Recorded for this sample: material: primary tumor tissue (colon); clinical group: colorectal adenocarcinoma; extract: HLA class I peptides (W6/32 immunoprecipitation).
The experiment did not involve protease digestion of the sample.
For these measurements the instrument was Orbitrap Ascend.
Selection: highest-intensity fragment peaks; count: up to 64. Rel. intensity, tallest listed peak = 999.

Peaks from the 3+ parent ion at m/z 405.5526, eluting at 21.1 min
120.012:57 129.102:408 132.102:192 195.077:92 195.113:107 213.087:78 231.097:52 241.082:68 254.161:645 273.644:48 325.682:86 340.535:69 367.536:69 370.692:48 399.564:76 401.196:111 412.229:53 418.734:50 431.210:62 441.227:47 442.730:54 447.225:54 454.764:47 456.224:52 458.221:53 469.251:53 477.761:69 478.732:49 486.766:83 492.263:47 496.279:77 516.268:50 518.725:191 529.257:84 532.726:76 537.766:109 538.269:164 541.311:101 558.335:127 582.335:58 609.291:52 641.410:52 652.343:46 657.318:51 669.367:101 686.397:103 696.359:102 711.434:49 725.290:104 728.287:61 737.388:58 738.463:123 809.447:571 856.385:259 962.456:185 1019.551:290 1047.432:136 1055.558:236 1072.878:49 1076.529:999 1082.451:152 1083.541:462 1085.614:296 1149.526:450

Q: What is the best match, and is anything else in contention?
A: RPM(+15.99)QQARAQL
Assignment confidence: very high, 99%
Runners-up: n/a

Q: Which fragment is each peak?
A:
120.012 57 n/a
129.102 408 n/a
132.102 192 y1
195.077 92 n/a
195.113 107 n/a
213.087 78 n/a
231.097 52 n/a
241.082 68 n/a
254.161 645 b2
273.644 48 n/a
325.682 86 n/a
340.535 69 n/a
367.536 69 n/a
370.692 48 n/a
399.564 76 n/a
401.196 111 b3
412.229 53 n/a
418.734 50 n/a
431.210 62 n/a
441.227 47 n/a
442.730 54 b7^2
447.225 54 n/a
454.764 47 n/a
456.224 52 n/a
458.221 53 n/a
469.251 53 n/a
477.761 69 n/a
478.732 49 n/a
486.766 83 n/a
492.263 47 n/a
496.279 77 n/a
516.268 50 n/a
518.725 191 n/a
529.257 84 b4
532.726 76 n/a
537.766 109 n/a
538.269 164 n/a
541.311 101 y5-17
558.335 127 y5
582.335 58 n/a
609.291 52 n/a
641.410 52 n/a
652.343 46 n/a
657.318 51 b5
669.367 101 y6-17
686.397 103 y6
696.359 102 n/a
711.434 49 n/a
725.290 104 n/a
728.287 61 n/a
737.388 58 n/a
738.463 123 n/a
809.447 571 n/a
856.385 259 n/a
962.456 185 n/a
1019.551 290 b9-64
1047.432 136 n/a
1055.558 236 a9
1072.878 49 n/a
1076.529 999 n/a
1082.451 152 n/a
1083.541 462 b9
1085.614 296 n/a
1149.526 450 n/a

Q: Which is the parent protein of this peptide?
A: Kelch domain-containing protein 7B (KLHDC7B, Q96G42), residues 389 to 398.